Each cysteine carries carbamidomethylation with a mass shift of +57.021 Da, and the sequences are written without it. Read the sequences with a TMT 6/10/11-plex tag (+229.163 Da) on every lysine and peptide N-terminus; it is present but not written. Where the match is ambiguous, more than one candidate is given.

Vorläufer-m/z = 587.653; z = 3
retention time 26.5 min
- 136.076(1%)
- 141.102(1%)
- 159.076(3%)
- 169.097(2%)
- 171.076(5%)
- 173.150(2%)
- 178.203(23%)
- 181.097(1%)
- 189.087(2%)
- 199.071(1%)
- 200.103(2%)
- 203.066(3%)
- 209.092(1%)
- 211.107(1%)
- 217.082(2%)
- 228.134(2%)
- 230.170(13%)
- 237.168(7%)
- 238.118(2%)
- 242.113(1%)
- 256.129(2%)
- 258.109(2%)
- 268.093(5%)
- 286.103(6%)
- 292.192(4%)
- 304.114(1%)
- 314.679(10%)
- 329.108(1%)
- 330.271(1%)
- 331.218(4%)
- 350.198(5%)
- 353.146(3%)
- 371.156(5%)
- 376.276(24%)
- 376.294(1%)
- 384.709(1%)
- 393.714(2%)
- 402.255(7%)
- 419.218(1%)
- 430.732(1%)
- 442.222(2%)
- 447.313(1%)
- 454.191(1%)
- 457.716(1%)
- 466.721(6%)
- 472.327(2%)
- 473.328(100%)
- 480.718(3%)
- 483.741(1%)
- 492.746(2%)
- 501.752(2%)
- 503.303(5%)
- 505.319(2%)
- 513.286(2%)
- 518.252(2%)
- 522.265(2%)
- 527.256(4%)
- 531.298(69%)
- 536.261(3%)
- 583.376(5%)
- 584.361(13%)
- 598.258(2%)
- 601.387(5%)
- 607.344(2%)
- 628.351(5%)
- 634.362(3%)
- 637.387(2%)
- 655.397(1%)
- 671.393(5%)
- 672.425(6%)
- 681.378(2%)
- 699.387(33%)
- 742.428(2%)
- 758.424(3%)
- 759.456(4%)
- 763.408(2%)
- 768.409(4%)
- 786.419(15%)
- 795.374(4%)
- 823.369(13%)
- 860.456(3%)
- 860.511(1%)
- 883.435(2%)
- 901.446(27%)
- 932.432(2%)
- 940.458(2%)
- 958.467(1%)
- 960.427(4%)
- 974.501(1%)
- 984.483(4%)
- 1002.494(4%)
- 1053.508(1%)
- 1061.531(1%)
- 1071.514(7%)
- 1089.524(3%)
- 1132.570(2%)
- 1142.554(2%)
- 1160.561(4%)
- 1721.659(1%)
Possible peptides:
1. TAEPASDTSAQPK, probability 0.99
Monoisotopic mass: 1759.9358 Da
Bond coverage: 12 of 12
Protein match: Zinc finger CCCH domain-containing protein 4 (Zc3h4, Q6ZPZ3)
Order not fixed by the main ion series: none
Peak annotations: {"141.102": "int. PA-CO", "159.076": "int. AS", "169.097": "int. PA", "171.076": "int. TS-H2O", "189.087": "int. TS", "199.071": "int. DT-H2O", "200.103": "int. AQ", "203.066": "int. SD", "217.082": "int. DT", "230.170": "whole tag", "237.168": "y2²⁺", "238.118": "int. PAS-H2O", "256.129": "int. PAS", "286.103": "int. SDT-H2O", "304.114": "int. SDT", "331.218": "b1", "371.156": "int. PASD", "376.276": "y1", "402.255": "b2", "473.328": "y2", "503.303": "a3", "513.286": "b3-H2O", "531.298": "b3", "583.376": "y3-H2O", "584.361": "y3-NH3", "601.387": "y3", "628.351": "b4", "655.397": "y4-NH3", "671.393": "a5", "672.425": "y4", "681.378": "b5-H2O", "699.387": "b5", "742.428": "y5-NH3", "758.424": "a6", "759.456": "y5", "768.409": "b6-H2O", "786.419": "b6", "860.511": "y6", "883.435": "b7-H2O", "901.446": "b7", "974.501": "a8", "984.483": "b8-H2O", "1002.494": "b8", "1061.531": "a9", "1071.514": "b9-H2O", "1089.524": "b9", "1132.570": "a10", "1142.554": "b10-H2O", "1160.561": "b10"}

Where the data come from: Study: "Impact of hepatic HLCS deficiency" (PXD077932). Sample source (organism): Mus musculus. Sample details: run type: fraction series; material: liver; genotype: Hlcs floxed; time: 24 h fasted; tmt mix: eGFP-injected control and iCre-injected Hlcs liver knockout; fraction: 22. The protein sample was treated with trypsin for digestion. Run on Orbitrap Fusion Lumos, fragmented with HCD.